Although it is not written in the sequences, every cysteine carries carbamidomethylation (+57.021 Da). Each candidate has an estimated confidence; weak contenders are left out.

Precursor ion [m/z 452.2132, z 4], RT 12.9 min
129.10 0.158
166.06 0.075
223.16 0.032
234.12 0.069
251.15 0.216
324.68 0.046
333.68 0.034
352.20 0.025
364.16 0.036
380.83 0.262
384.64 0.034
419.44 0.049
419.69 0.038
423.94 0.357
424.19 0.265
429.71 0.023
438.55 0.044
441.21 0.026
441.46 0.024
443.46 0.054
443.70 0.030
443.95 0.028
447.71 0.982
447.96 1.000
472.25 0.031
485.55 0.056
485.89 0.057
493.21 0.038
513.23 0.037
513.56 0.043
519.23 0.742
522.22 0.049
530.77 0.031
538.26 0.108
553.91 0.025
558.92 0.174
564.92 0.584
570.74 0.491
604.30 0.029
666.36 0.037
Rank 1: IHTGEKPFKCDECGK (prob. 99%)
Mods: only the fixed ones
Chemical formula: C76H120N22O25S2
Calculated monoisotopic mass: 1804.8236 Da
Precursor error: +0.0 ppm
Explained intensity: 88%
Annotation:
364.16 y3
493.21 y4
384.64 y6^2+
522.22 y8^2+
570.74 y9^2+
380.83 y9^3+
485.55 y12^3+
519.23 y13^3+
564.92 y14^3+
423.94 y14^4+
251.15 b2
352.20 b3
538.26 b5
666.36 b6
333.68 b6^2+
438.55 b11^3+
553.91 b14^3+
129.10 y1-H2O
324.68 b6-H2O^2+
223.16 a2
447.71 prec-H2O^4+
447.96 prec-NH3^4+
424.19 y14^4+ isotope
485.89 y12^3+ isotope

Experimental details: Conditions of this sample: run type: standard. MS/MS fragmentation: HCD. Material: synthetic peptides.